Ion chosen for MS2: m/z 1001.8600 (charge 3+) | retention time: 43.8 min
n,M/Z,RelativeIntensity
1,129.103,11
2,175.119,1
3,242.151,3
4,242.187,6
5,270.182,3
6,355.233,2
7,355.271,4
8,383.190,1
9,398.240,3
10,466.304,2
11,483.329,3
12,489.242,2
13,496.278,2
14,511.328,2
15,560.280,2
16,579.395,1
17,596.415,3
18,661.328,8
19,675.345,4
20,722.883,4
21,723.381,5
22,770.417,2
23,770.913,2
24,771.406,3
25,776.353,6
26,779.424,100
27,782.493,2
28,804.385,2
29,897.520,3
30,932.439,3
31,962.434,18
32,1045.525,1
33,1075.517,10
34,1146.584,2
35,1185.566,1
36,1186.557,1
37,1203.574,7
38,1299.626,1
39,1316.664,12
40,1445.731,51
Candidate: EFGTRIIEVSGQKIKLQIWDTAGQER isolated at M+1, 65% / EFGTRIIEVSGQ[+0.9840]KIKLQIWDTAGQER, 20%
Measured neutral mass: 3002.558 Da (M+1 peak)
Identified fragments for the first candidate: y1 (175.119), int. LQ (242.151), int. KI (242.187), int. LQI (355.233), int. IKL (355.271), int. IKLQ (483.329), y4 (489.242), y5 (560.280), y6 (661.328), y12(2+) (722.883), y12(2+) isotope (723.381), y13-18(2+) (770.417), y13-18(2+) isotope (770.913), y7 (776.353), y13(2+) (779.424), y8 (962.434), y9 (1075.517), y10-18 (1185.566), y10-17 (1186.557), y10 (1203.574), y11-17 (1299.626), y11 (1316.664)

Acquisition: Sample from Homo sapiens. The peptide ions were fragmented by HCD.